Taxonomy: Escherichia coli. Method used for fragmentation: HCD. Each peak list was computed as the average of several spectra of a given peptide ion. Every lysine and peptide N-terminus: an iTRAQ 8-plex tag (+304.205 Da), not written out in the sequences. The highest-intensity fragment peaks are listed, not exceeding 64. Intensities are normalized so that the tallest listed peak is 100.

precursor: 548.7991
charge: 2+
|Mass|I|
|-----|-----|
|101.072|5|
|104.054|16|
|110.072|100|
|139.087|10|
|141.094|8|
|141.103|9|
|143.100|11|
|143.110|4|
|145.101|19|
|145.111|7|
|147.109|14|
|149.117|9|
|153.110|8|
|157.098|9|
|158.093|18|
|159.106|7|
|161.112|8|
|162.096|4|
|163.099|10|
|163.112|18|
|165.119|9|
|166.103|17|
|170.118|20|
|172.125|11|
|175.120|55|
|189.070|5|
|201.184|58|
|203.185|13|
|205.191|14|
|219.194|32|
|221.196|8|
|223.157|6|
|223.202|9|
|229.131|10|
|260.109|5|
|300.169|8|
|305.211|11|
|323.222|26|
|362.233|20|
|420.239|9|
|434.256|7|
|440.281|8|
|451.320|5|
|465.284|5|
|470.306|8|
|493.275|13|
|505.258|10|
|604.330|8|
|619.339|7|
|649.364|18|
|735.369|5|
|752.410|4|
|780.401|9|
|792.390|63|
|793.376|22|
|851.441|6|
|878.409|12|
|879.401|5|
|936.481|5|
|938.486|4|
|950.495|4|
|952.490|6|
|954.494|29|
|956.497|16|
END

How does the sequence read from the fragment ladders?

Precursor m/z 548.7991 at 2+ works out to 1095.584 Da neutral mass.

Here is the y series, read from the C-terminus and starting from water plus a proton (19.018):
y1 175.120: +156.102 = R
y 505.258: +330.138 = residues left unassigned
y 604.330: +99.072 = V
y 735.369: +131.039 = M
Last y ion to whole peptide (MH+): 361.22 = G with the terminal +304.21

Beginning at a proton (1.007), read the b ions from the N-terminus:
b1 362.233: +361.226 = G with the terminal +304.21
b2 493.275: +131.042 = M
b 649.364: +156.089 = a gap that may be R, or G + V (this step gives no order)
b 780.401: +131.037 = M
b 851.441: +71.040 = A
Subtract the last b ion from the whole peptide (MH+, less water): 227.14 = a gap that may be A + R, or L/I + N, or Q + V (this step gives no order)

Across the two ladders, b 649.364 to the complement of y 505.258: 57.02 = G
Across the two ladders, b 851.441 to the complement of y 175.120: 71.04 = A

The match is GMVGMAAR (calculated mass 1095.584 Da).

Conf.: very strong
Peak identities: 104.054 (imm. M), 158.093 (y1-NH3+), 175.120 (y1+), 229.131 (y2-NH3+), 260.109 (internal GMA), 300.169 (y3-NH3+), 305.211 (intact tag), 362.233 (b1+), 465.284 (a2+), 493.275 (b2+), 505.258 (y5+), 604.330 (y6+), 649.364 (b4+), 735.369 (y7+), 752.410 (a5+), 780.401 (b5+), 851.441 (b6+)